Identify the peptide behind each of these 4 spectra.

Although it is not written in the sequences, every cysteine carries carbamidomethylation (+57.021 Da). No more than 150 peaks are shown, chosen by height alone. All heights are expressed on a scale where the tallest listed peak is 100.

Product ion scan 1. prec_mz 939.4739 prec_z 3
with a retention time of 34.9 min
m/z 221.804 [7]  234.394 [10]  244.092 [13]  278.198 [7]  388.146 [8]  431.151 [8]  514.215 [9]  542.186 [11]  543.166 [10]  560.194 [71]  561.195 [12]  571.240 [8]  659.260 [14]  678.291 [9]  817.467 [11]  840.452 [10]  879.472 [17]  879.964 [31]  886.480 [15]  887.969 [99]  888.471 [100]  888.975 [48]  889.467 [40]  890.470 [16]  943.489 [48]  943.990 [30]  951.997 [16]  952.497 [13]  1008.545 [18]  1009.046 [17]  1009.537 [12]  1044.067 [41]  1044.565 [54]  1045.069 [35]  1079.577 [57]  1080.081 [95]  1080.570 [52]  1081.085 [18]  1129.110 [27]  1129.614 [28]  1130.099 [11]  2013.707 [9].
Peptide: (carb)-GTDNEVAALQPPVVQLHDSNPYPRR [0.90]
Molecular formula: C121H190N38O40; Share of listed intensity explained: 74%
What each peak is:
m/z 888.471: y15^2 M+1
m/z 887.969: y15^2
m/z 1080.081: y19^2 M+1
m/z 560.194: b5
m/z 1079.577: y19^2
m/z 1044.565: y18^2 M+1
m/z 888.975: y15^2 M+2
m/z 943.489: y16-NH3^2
m/z 1044.067: y18^2
m/z 1045.069: y18^2 M+2
m/z 943.990: y16-NH3^2 M+1
m/z 1129.614: y20^2 M+1
m/z 1129.110: y20^2
m/z 1008.545: y17^2
m/z 1009.046: y17^2 M+1
m/z 951.997: y16^2
m/z 659.260: b6
m/z 244.092: int NE
m/z 952.497: y16^2 M+1
m/z 561.195: b5 M+1
m/z 542.186: b5-H2O
m/z 543.166: b5-NH3
m/z 431.151: b4

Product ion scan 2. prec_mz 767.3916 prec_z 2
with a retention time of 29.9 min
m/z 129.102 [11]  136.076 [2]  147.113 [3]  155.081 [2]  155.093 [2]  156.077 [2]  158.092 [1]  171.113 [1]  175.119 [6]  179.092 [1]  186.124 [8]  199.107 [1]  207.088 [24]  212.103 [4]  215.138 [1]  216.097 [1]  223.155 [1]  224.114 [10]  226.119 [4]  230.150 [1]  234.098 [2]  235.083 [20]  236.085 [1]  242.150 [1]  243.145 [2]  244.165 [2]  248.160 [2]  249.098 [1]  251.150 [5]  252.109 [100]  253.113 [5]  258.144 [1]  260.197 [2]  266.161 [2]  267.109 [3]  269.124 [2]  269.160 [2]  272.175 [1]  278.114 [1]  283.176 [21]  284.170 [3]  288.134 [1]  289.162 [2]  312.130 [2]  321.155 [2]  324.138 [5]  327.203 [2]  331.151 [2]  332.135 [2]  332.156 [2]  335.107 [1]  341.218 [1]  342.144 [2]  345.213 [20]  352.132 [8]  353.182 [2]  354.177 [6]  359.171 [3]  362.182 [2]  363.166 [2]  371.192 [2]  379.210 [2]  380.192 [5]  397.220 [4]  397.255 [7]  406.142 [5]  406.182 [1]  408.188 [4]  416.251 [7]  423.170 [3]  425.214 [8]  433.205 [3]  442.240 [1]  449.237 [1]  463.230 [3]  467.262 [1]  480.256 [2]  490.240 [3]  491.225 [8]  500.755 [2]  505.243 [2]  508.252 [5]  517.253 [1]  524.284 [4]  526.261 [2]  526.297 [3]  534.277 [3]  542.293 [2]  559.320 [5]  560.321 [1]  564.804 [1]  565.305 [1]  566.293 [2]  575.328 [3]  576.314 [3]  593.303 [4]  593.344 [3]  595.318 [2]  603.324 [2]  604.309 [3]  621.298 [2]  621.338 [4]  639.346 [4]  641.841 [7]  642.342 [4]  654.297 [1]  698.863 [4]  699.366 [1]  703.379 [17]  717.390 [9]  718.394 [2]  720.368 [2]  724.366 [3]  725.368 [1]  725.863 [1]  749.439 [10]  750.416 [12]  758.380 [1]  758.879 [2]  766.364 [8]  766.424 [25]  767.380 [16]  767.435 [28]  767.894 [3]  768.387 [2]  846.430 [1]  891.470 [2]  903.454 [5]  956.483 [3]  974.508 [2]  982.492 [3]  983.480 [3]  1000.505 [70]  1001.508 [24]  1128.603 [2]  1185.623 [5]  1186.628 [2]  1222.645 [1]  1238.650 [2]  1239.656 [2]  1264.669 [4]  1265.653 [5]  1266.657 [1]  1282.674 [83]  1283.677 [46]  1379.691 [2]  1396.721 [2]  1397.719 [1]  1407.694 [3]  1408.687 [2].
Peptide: HNPGKPGEGTPISSR [0.99]
Molecular formula: C64H104N22O22; Share of listed intensity explained: 55%
What each peak is:
m/z 252.109: b2
m/z 1282.674: y13
m/z 1000.505: y10
m/z 1283.677: y13 M+1
m/z 1001.508: y10 M+1
m/z 283.176: int PGK
m/z 235.083: b2-NH3
m/z 224.114: a2
m/z 717.390: y7
m/z 186.124: int GK
m/z 641.841: y13^2
m/z 175.119: y1
m/z 253.113: b2 M+1
m/z 1265.653: y13-NH3
m/z 903.454: y9
m/z 559.320: y5
m/z 642.342: y13^2 M+1
m/z 593.303: b12^2
m/z 212.103: int NP
m/z 1264.669: y13-H2O
m/z 698.863: y14^2
m/z 397.220: int NPGK
m/z 983.480: y10-NH3
m/z 982.492: y10-H2O
m/z 534.277: b5
m/z 331.151: b3-H2O
m/z 718.394: y7 M+1
m/z 332.135: b3-NH3
m/z 758.879: prec-NH3^2
m/z 1128.603: y11
m/z 1396.721: y14
m/z 566.293: int PGKPGE
m/z 1379.691: y14-NH3
m/z 234.098: b2-H2O
m/z 500.755: y10^2
m/z 542.293: y5-NH3
m/z 269.124: int NPG
m/z 155.081: int PG
m/z 1266.657: y13-NH3 M+1
m/z 758.380: prec-H2O^2
m/z 517.253: b5-NH3
m/z 564.804: y11^2
m/z 199.107: int TP
m/z 560.321: y5 M+1
m/z 699.366: y14^2 M+1
m/z 158.092: y1-NH3
m/z 236.085: b2-NH3 M+1
m/z 846.430: y8
m/z 565.305: y11^2 M+1
m/z 171.113: int TP-CO
m/z 1397.719: y14 M+1
m/z 406.182: b4

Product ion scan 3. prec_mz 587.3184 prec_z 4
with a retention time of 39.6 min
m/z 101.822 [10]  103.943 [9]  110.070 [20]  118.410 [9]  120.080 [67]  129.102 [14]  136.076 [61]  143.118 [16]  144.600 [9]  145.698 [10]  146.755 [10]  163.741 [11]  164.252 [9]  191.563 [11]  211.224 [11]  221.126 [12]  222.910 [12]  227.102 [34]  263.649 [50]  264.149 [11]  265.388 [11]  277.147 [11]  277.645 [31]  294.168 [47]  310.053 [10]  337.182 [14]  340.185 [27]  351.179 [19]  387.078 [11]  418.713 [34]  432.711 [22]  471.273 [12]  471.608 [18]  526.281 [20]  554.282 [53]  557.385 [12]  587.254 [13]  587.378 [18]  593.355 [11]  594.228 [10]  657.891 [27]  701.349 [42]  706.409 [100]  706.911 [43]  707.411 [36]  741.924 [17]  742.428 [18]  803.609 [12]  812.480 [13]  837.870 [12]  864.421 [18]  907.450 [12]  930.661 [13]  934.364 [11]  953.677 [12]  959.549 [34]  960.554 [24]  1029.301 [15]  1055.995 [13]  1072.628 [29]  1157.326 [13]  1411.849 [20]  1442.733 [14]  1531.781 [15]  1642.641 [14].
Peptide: RHPYFYAPELLFFAKRYK [0.99]
Molecular formula: C117H164N28O24; Share of listed intensity explained: 61%
What each peak is:
m/z 706.409: y11^2
m/z 120.080: immonium F
m/z 136.076: immonium Y
m/z 554.282: b4
m/z 294.168: b2
m/z 706.911: y11^2 M+1
m/z 701.349: b5
m/z 707.411: y11^2 M+2
m/z 227.102: int PE
m/z 959.549: y7
m/z 277.645: b4^2
m/z 1072.628: y8
m/z 340.185: int PEL
m/z 657.891: y10^2
m/z 960.554: y7 M+1
m/z 432.711: b6^2
m/z 110.070: immonium H
m/z 351.179: b5^2
m/z 742.428: y12^2 M+1
m/z 471.608: y11^3 M+1
m/z 864.421: b6
m/z 741.924: y12^2
m/z 129.102: y1-H2O
m/z 812.480: y6
m/z 471.273: y11^3
m/z 593.355: y9^2

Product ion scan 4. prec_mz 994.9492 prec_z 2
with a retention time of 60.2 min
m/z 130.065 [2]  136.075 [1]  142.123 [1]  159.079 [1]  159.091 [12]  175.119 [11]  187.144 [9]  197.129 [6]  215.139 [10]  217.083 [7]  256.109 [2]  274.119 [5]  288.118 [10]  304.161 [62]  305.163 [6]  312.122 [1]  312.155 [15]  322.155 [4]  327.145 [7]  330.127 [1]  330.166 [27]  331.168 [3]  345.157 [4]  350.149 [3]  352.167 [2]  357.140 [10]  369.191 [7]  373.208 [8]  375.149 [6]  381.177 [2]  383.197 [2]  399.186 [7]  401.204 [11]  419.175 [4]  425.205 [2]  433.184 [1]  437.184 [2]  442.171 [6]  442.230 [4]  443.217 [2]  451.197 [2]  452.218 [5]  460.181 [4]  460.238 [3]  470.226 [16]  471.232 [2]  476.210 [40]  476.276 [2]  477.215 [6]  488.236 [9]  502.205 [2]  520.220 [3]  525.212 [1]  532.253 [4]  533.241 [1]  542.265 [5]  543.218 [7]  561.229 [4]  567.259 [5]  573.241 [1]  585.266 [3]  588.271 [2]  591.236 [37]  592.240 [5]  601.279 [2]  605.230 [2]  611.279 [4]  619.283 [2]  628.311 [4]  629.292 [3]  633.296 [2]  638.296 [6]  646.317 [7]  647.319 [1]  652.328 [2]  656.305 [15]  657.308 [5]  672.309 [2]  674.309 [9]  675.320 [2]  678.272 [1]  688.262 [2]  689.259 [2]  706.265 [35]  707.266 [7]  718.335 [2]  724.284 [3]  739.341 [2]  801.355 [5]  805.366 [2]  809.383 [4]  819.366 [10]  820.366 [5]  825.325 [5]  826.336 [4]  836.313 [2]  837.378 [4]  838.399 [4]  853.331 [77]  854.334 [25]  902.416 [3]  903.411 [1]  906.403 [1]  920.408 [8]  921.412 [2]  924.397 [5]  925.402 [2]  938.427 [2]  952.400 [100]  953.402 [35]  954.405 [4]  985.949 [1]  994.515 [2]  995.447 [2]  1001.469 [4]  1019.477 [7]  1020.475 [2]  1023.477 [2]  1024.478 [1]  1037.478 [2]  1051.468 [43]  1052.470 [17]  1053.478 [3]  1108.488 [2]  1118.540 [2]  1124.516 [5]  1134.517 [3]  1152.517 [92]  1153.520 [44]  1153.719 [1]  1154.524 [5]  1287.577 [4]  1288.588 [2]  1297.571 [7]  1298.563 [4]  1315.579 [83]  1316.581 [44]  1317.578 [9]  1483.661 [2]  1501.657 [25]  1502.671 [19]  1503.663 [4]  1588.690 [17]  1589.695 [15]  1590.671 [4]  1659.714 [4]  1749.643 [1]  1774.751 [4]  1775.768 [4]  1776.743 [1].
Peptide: LTDASWYTVVFDDGDER [0.99]
Molecular formula: C88H125N21O32; Share of listed intensity explained: 85%
What each peak is:
m/z 952.400: y8
m/z 1152.517: y10
m/z 1315.579: y11
m/z 853.331: y7
m/z 304.161: y2
m/z 1316.581: y11 M+1
m/z 1153.520: y10 M+1
m/z 1051.468: y9
m/z 476.210: y4
m/z 591.236: y5
m/z 953.402: y8 M+1
m/z 706.265: y6
m/z 330.166: b3
m/z 854.334: y7 M+1
m/z 1501.657: y12
m/z 1502.671: y12 M+1
m/z 1588.690: y13
m/z 1052.470: y9 M+1
m/z 470.226: b5-H2O
m/z 312.155: b3-H2O
m/z 1589.695: y13 M+1
m/z 656.305: b6-H2O
m/z 159.091: immonium W
m/z 401.204: b4
m/z 175.119: y1
m/z 288.118: int TDA
m/z 819.366: b7-H2O
m/z 215.139: b2
m/z 488.236: b5
m/z 187.144: a2
m/z 1317.578: y11 M+2
m/z 674.309: b6
m/z 373.208: a4
m/z 920.408: b8-H2O
m/z 707.266: y6 M+1
m/z 327.145: int ASW-H2O
m/z 1297.571: y11-H2O
m/z 646.317: a6
m/z 217.083: int TD
m/z 1019.477: b9-H2O
m/z 477.215: y4 M+1
m/z 305.163: y2 M+1
m/z 375.149: int TDAS
m/z 197.129: b2-H2O
m/z 1154.524: y10 M+2
m/z 592.240: y5 M+1
m/z 274.119: int SW
m/z 820.366: b7-H2O M+1
m/z 657.308: b6-H2O M+1
m/z 837.378: b7
m/z 954.405: y8 M+2
m/z 322.155: int WY-CO
m/z 1503.663: y12 M+2
m/z 809.383: a7
m/z 460.181: int DASW
m/z 1774.751: y15
m/z 1659.714: y14
m/z 345.157: int ASW
m/z 1298.563: y11-H2O M+1
m/z 1775.768: y15 M+1
m/z 1053.478: y9 M+2
m/z 331.168: b3 M+1
m/z 350.149: int WY
m/z 460.238: a5
m/z 1020.475: b9-H2O M+1
m/z 437.184: int SWY
m/z 921.412: b8-H2O M+1
m/z 471.232: b5-H2O M+1
m/z 256.109: int SW-H2O
m/z 383.197: b4-H2O
m/z 451.197: int WYT
m/z 938.427: b8
m/z 836.313: y7-NH3
m/z 647.319: a6 M+1
m/z 433.184: int WYT-H2O
m/z 985.949: prec-H2O^2
m/z 136.075: immonium Y

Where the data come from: The specimen is from Homo sapiens. Protease: trypsin. Which fragmentation method? HCD.